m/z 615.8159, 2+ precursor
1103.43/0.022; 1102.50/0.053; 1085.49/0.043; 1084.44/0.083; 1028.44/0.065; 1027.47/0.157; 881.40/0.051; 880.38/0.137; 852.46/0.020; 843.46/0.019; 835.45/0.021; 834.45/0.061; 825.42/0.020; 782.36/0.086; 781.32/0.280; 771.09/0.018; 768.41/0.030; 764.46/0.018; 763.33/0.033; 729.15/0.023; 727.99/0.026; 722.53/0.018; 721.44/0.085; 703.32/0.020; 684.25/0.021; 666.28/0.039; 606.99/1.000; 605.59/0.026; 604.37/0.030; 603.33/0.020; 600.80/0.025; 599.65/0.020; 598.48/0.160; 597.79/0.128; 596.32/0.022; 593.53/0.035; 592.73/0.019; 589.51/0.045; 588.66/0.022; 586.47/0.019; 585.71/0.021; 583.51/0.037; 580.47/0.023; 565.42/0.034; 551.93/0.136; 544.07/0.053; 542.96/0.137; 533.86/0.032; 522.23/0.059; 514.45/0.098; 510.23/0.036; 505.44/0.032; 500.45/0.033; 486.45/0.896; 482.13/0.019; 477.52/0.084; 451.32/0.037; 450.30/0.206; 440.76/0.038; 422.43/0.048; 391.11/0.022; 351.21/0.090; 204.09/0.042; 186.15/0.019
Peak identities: 204.09 -> y2 | 351.21 -> y3 | 450.30 -> y4 | 451.32 -> y4 13C | 477.52 -> y8-H2O²⁺ | 486.45 -> y8²⁺ | 510.23 -> b5 | 514.45 -> b9²⁺ | 542.96 -> b10²⁺ | 565.42 -> y5 | 606.99 -> parent-H2O²⁺ | 666.28 -> b6 | 703.32 -> y6-H2O | 721.44 -> y6 | 722.53 -> y6 13C | 763.33 -> b7-H2O | 764.46 -> b7-H2O 13C | 781.32 -> b7 | 782.36 -> b7 13C | 834.45 -> y7 | 835.45 -> y7 13C | 880.38 -> b8 | 881.40 -> b8 13C | 1027.47 -> b9 | 1028.44 -> b9 13C | 1084.44 -> b10 | 1085.49 -> b10 13C
Peptide: GSDHLRDVFGK
Confidence in the match: firm, 99%
PTMs: none; Share of listed intensity explained: 74%; Cleavages seen: 8 of 10; From protein: L-ascorbate peroxidase, cytosolic (APX1, P48534); Position in protein: 137-147; Species: Pisum sativum

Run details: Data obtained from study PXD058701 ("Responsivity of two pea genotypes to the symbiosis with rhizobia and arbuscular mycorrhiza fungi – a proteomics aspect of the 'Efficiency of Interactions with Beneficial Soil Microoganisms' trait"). The origin of the sample is Lathyrus oleraceus. Recorded for this sample: strain: k-3358 (low responsive); material: root; treatment: Rhizobium leguminosarum bv. viciae RCAM 1026 + arbuscular mycorrhizal fungi; time: 4 weeks growth; medium: non-sterile soil. Proteolysis was carried out with trypsin. Peptides were fragmented with CID and the spectra were recorded on LTQ Orbitrap. Expect fragment mass errors of up to 0.5 m/z.